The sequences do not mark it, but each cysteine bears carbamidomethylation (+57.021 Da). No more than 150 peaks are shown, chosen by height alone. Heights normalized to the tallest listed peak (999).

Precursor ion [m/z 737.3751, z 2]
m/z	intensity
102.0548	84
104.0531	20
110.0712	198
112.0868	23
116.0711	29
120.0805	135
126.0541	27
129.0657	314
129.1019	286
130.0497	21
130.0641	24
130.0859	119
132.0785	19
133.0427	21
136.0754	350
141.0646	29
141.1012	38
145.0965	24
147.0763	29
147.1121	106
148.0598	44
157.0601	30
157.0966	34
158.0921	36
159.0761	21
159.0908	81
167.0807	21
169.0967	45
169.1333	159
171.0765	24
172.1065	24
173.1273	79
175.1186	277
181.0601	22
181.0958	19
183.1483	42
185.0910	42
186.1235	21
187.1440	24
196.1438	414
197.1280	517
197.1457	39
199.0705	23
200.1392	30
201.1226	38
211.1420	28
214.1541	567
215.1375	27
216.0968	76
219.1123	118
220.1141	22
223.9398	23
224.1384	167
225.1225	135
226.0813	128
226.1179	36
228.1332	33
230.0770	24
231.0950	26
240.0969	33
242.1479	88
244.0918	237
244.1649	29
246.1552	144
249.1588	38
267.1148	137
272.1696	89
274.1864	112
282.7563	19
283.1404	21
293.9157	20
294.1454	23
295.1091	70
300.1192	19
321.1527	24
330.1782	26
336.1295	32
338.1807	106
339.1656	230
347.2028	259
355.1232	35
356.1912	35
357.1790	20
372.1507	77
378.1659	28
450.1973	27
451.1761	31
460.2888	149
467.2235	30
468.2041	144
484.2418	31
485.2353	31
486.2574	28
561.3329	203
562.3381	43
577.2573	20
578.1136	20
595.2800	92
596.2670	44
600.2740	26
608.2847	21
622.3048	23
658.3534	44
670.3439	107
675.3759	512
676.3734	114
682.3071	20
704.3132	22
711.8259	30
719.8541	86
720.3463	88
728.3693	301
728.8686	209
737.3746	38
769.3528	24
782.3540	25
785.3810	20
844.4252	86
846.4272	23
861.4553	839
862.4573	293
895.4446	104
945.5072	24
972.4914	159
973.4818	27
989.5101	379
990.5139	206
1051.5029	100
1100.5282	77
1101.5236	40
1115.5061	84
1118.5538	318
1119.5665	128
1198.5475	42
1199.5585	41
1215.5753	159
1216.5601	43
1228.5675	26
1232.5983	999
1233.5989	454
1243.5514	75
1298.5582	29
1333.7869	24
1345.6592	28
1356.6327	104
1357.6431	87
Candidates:
- QINEQWNTLTAR	firm, 99%
Monoisotopic mass: 1472.7372 Da
Error: -1.0 ppm
Share of listed intensity explained: 63%
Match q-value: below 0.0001
Source protein: SPTA (MEDL_68691, A0A8S3VPY6)
Residues: 1300-1311
Precursor neutral mass: 1472.736 Da
Residues whose order the peaks leave open: Q1-I2
Interpreted peaks:
175.1186	y1 +R
246.1552	y2 +A
347.2028	y3 +T
460.2888	y4 +L
561.3329	y5 +T
675.3759	y6 +N
861.4553	y7 +W
989.5101	y8 +Q
1118.5538	y9 +E
1232.5983	y10 +N
242.1479	b2 +QI
356.1912	b3 +N
485.2353	b4 +E
158.0921	y1-NH3
330.1782	y3-NH3
658.3534	y6-NH3
844.4252	y7-NH3
972.4914	y8-NH3
486.2574	y8-H2O²⁺
1215.5753	y10-NH3
608.2847	y10-NH3²⁺
224.1384	b2-H2O
225.1225	b2-NH3
338.1807	b3-H2O
339.1656	b3-NH3
467.2235	b4-H2O
468.2041	b4-NH3
595.2800	b5-H2O
596.2670	b5-NH3
214.1541	a2
728.3693	precursor-H2O²⁺
737.3746	precursor²⁺
187.1440	internal-TL-CO
197.1280	internal-TL-H2O
200.1392	internal-IN-CO
215.1375	internal-TL
216.0968	internal-NT
226.0813	internal-NE-H2O
228.1332	internal-IN
244.0918	internal-NE
372.1507	internal-NEQ
102.0548	E immonium
112.0868	R-NH3 immonium
159.0908	W immonium
562.3381	y5 isotope
676.3734	y6 isotope
728.8686	precursor-H2O²⁺ isotope
862.4573	y7 isotope
990.5139	y8 isotope
1119.5665	y9 isotope
1233.5989	y10 isotope

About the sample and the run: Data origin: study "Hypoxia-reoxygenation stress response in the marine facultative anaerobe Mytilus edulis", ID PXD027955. The sample under study is from Mytilus edulis. Sample conditions: material: digestive gland mitochondria; extract: phosphoprotein enrichment; treatment: normoxic control. Proteolysis: trypsin. Source instrument: Q Exactive.